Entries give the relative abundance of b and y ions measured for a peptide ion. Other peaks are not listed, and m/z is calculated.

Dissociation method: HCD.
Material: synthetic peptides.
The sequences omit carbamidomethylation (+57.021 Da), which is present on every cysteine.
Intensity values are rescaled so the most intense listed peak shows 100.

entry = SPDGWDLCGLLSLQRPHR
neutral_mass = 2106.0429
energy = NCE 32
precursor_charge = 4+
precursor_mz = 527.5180
175.119,14 y1;185.092,2 b2;
300.119,3 b3;347.199,1 y5²⁺;
357.140,2 b4;403.741,4 y6²⁺;
409.231,4 y3;446.247,5 y11³⁺;
447.257,36 y7²⁺;503.799,54 y8²⁺;
522.284,2 y13³⁺;543.220,4 b5;
560.341,14 y9²⁺;588.852,100 y10²⁺;
658.247,36 b6;668.867,52 y11²⁺;
725.409,2 y12²⁺;771.331,10 b7;
988.383,4 b9;1010.513,1 y17²⁺

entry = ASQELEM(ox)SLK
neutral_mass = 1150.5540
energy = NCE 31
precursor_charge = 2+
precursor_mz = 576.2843
147.113,23 y1;159.076,24 b2;
260.197,8 y2;287.135,9 b3;
312.157,1 y5²⁺;347.229,26 y3;
368.699,12 y6²⁺;416.178,14 b4;
494.264,36 y4;497.250,8 y8²⁺;
529.262,2 b5;540.766,6 y9²⁺;
623.307,71 y5;658.304,1 b6;
736.391,79 y6;865.434,100 y7;
993.492,21 y8;1080.524,5 y9

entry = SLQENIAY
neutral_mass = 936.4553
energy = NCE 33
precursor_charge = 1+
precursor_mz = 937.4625
182.081,6 y1;201.123,65 b2;
253.118,22 y2;329.182,94 b3;
366.202,3 y3;458.225,83 b4;
572.267,83 b5;685.352,100 b6;
756.389,9 b7

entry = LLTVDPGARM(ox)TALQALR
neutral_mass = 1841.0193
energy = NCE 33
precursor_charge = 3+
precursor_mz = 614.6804
175.119,4 y1;227.175,16 b2;
328.223,4 b3;487.299,1 y4;
602.335,1 y11²⁺;650.861,100 y12²⁺;
671.420,3 y6;708.375,8 y13²⁺;
757.909,5 y14²⁺;772.468,1 y7;
808.433,24 y15²⁺;864.975,3 y16²⁺

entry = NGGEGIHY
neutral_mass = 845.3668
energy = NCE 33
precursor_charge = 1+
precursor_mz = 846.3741
172.072,3 b2;229.093,4 b3;
319.140,100 y2;358.136,3 b4;
415.157,10 b5;432.224,7 y3;
489.246,12 y4;528.241,6 b6;
618.288,4 y5;665.300,27 b7;
675.310,7 y6;732.331,7 y7

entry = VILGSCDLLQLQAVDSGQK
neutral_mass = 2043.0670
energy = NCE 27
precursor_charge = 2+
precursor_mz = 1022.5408
147.113,6 y1;213.160,50 b2;
275.171,5 y2;326.244,10 b3;
332.193,15 y3;383.265,7 b4;
419.225,35 y4;470.297,4 b5;
534.252,73 y5;630.328,4 b6;
633.320,35 y6;704.357,71 y7;
745.355,22 b7;787.896,5 y14²⁺;
831.412,5 y15²⁺;832.416,67 y8;
858.439,36 b8;859.923,11 y16²⁺;
916.465,84 y17²⁺;945.500,93 y9;
971.523,28 b9;973.007,6 y18²⁺;
1073.559,100 y10;1099.582,28 b10;
1186.643,76 y11;1212.666,24 b11;
1299.727,22 y12;1340.724,10 b12;
1411.761,8 b13;1414.754,25 y13;
1510.830,6 b14;1574.784,25 y14;
1661.816,16 y15;1718.838,36 y16;
1831.922,12 y17

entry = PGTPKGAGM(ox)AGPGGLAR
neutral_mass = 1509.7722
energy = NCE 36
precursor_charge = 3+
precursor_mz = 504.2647
155.081,33 b2;175.119,15 y1;
246.156,5 y2;256.129,22 b3;
285.672,46 y6²⁺;305.171,2 b7²⁺;
314.182,5 y7²⁺;353.182,4 b4;
359.240,3 y3;407.200,6 b9²⁺;
416.262,13 y4;473.283,56 y5;
538.298,1 b6;570.336,100 y6;
579.806,6 y13²⁺;609.336,4 b7;
627.357,51 y7;628.332,22 y14²⁺;
666.357,12 b8;698.394,32 y8;
813.392,4 b9;845.430,1 y9;
902.451,3 y10;941.451,2 b11;
973.488,2 y11;1030.510,11 y12

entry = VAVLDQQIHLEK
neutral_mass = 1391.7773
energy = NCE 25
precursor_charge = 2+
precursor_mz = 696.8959
147.113,17 y1;171.113,54 b2;
270.181,73 b3;276.155,19 y2;
383.265,11 b4;389.239,24 y3;
448.253,2 y7²⁺;498.292,12 b5;
505.767,8 y8²⁺;526.298,46 y4;
562.309,52 y9²⁺;611.843,100 y10²⁺;
623.843,3 b11²⁺;626.351,5 b6;
639.382,19 y5;647.362,38 y11²⁺;
754.409,10 b7;767.441,14 y6;
867.493,11 b8;895.500,28 y7;
1004.552,15 b9;1010.527,76 y8;
1117.636,11 b10;1123.611,62 y9;
1222.679,18 y10;1246.679,13 b11;
1293.716,3 y11

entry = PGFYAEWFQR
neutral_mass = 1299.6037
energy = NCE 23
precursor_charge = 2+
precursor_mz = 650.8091
155.081,48 b2;175.119,17 y1;
302.150,68 b3;303.178,13 y2;
450.246,29 y3;465.213,41 b4;
500.238,3 y7²⁺;536.250,36 b5;
573.772,13 y8²⁺;602.283,3 y9²⁺;
636.325,61 y4;665.293,33 b6;
765.368,66 y5;836.405,100 y6;
851.372,14 b7;998.441,7 b8;
999.468,78 y7;1126.499,7 b9;
1146.537,38 y8;1203.558,48 y9